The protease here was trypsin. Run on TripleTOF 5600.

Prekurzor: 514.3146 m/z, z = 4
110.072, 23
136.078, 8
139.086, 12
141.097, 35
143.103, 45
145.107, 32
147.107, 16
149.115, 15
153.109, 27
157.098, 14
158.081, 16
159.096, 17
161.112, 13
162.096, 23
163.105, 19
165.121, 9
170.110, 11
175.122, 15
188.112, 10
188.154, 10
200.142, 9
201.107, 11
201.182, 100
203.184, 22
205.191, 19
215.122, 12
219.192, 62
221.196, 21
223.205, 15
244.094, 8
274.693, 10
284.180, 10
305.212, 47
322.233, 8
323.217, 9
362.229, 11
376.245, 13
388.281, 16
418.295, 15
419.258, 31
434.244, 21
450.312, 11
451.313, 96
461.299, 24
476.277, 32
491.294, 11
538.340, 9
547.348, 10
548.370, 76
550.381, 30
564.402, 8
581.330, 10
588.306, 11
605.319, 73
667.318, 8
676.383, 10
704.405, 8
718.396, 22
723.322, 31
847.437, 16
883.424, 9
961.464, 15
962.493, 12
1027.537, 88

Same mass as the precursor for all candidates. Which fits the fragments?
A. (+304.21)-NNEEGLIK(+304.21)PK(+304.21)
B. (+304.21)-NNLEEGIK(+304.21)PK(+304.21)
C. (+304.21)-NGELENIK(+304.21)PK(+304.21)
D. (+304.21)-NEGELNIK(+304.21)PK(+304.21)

(C)
Ion matches (b and y): 4 for A, 4 for B, 8 for C and 6 for D.

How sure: 99%
Labelled peaks:
mz,ion
274.69,y2^2
305.21,intact tag
419.26,b1
451.31,y1
476.28,b2
548.37,y2
605.32,b3
718.40,b4
847.44,b5